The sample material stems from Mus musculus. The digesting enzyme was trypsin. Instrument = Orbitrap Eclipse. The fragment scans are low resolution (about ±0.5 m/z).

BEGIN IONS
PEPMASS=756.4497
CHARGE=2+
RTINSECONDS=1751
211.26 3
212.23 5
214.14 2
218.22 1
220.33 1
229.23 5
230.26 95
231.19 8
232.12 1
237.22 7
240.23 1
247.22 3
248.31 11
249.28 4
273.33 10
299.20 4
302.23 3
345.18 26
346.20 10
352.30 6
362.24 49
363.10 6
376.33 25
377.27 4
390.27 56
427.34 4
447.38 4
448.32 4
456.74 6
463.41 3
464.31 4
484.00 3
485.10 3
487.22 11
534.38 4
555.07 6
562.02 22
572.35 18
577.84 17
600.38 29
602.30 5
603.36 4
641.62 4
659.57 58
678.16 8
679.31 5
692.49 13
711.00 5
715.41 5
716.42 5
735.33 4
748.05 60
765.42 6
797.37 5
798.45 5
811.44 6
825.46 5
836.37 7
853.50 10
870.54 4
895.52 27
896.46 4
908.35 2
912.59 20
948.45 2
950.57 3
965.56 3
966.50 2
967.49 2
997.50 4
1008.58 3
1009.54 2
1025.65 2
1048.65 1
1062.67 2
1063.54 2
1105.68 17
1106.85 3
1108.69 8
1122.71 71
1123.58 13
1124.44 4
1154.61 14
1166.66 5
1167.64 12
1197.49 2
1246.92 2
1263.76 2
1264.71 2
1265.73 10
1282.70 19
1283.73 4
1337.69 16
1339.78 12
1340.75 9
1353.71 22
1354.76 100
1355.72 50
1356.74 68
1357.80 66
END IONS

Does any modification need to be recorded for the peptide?
Reportable modification: yes; a TMT 6/10/11-plex tag on the N-terminus, carbamidomethylation on C1 and a TMT 6/10/11-plex tag on K8.

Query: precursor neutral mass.
Taking the proton mass 1.00728 off the m/z and then multiplying by 2 gives 1510.885 Da.

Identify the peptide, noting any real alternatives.
[TMT6plex]-C[Carbamidomethyl]PLPRPWK[TMT6plex]
Estimated confidence: confident, 99%

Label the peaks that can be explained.
a1 at 362.24, y1 at 376.33, y1 isotope at 377.27, b1 at 390.27, b2 at 487.22, y7^2 at 562.02, a3 at 572.35, b3 at 600.38, y3 at 659.57, b5 at 853.50, y5-17 at 895.52, y5-17 isotope at 896.46, y5 at 912.59, b6 at 950.57, y6-17 at 1008.58, y6-17 isotope at 1009.54, y6 at 1025.65, y7-17 at 1105.68, y7-17 isotope at 1106.85, a7 at 1108.69, y7 at 1122.71, y7 isotope at 1123.58

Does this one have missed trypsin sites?
None were missed.

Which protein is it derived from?
Fructose-bisphosphate aldolase B (Aldob, Q91Y97), residues 290 to 297.

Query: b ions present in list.
b1, b2, b3, b5 and b6.